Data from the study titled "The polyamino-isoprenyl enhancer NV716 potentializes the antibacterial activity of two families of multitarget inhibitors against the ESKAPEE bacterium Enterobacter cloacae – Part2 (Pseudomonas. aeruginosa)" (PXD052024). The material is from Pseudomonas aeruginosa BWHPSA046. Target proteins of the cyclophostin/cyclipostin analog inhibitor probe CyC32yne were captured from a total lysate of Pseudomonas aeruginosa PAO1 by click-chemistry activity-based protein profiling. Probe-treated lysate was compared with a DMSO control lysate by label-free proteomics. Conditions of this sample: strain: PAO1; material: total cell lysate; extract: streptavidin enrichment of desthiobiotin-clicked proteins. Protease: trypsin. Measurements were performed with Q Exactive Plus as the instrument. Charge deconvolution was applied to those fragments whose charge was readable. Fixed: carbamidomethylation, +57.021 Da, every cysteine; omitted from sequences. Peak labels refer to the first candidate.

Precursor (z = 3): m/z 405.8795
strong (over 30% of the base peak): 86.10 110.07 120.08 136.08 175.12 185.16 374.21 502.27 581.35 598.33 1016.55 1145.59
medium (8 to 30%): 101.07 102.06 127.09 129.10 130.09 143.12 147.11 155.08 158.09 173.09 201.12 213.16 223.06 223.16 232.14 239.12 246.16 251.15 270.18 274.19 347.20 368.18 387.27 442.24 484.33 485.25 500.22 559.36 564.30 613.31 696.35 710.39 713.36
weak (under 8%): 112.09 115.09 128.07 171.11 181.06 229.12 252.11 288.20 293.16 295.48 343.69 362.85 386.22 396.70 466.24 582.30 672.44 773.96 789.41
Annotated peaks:
m/z 175.12: y1 +R
m/z 246.16: y2 +A
m/z 374.21: y3 +Q
m/z 502.27: y4 +Q
m/z 500.22: b4
m/z 613.31: b5 +L
m/z 158.09: y1-NH3
m/z 485.25: y4-NH3
m/z 293.16: y5-H2O^2+
m/z 696.35: b6-H2O
m/z 239.12: internal TH
m/z 252.11: internal HN
m/z 466.24: internal THNL
m/z 86.10: imm(L/I)
m/z 101.07: imm(Q)
m/z 110.07: imm(H)
m/z 112.09: imm(R-NH3)
m/z 120.08: imm(F)
Rank 1: FTHNLTQQAR
Confidence in the match: firm, 99%
Calculated monoisotopic mass: 1214.6156 Da | Mass error: +0.9 ppm | Matched intensity: 44% | Bond coverage: 6 of 9 | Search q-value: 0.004 | Precursor neutral mass: 1214.617 Da | Residues whose order the peaks leave open: F1-N4